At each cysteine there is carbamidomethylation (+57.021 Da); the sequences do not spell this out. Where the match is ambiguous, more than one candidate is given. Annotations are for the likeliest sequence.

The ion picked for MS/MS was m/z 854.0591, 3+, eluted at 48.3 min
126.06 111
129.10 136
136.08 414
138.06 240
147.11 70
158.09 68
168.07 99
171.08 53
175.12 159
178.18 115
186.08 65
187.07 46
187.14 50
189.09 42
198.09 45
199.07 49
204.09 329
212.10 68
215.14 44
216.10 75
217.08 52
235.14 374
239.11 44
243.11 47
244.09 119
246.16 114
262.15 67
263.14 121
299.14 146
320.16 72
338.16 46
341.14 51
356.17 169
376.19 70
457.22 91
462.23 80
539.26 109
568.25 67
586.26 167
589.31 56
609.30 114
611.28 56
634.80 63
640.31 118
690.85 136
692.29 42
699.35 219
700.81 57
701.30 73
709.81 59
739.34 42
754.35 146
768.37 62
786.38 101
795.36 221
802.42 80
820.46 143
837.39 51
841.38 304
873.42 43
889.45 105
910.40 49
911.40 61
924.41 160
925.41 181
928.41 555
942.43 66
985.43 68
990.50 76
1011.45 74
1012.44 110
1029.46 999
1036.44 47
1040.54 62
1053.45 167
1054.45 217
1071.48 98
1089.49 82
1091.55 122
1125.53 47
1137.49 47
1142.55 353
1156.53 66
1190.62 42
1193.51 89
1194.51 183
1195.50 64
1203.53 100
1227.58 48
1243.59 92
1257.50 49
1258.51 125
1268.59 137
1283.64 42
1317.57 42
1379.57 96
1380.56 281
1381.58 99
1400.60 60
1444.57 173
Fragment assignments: [(175.12, "y1"), (262.15, "y2"), (376.19, "y3"), (539.26, "y4"), (640.31, "y5"), (754.35, "y6"), (841.38, "y7"), (928.41, "y8"), (1029.46, "y9"), (1142.55, "y10"), (1243.59, "y11"), (356.17, "b3"), (457.22, "b4"), (586.26, "b5"), (699.35, "b6"), (786.38, "b7"), (873.42, "b8"), (1089.49, "b10"), (1203.53, "b11"), (1317.57, "b12"), (709.81, "b13 2+"), (1011.45, "b19 2+"), (158.09, "y1-NH3"), (910.40, "y8-H2O"), (911.40, "y8-NH3"), (1012.44, "y9-NH3"), (338.16, "b3-H2O"), (568.25, "b5-H2O"), (768.37, "b7-H2O"), (942.43, "b9-H2O"), (1071.48, "b10-H2O"), (1400.60, "b13-H2O"), (700.81, "b13-H2O 2+"), (701.30, "b13-NH3 2+"), (171.08, "internal TS-H2O"), (187.14, "internal TL-CO"), (189.09, "internal TS"), (198.09, "internal NT-H2O"), (199.07, "internal SE-H2O"), (215.14, "internal TL"), (216.10, "internal NT"), (217.08, "internal SE"), (239.11, "internal HT"), (244.09, "internal EN"), (136.08, "imm Y")]
Sequence: AFHTEISSSENNTLTSSNTYNSR - 99%
Modifications: none; Elemental formula: C105H162N32O43; Precursor mass error: +3.2 ppm; Matched intensity: 49%; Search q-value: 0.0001; Measured neutral mass: 2559.155 Da

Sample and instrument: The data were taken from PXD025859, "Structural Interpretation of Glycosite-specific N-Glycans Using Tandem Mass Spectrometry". Recorded for this sample: organism: Mus musculus; material: brain; treatment: hexosaminidase. Cleaved with trypsin. Recorded with HCD fragmentation (instrument: Orbitrap Fusion Lumos).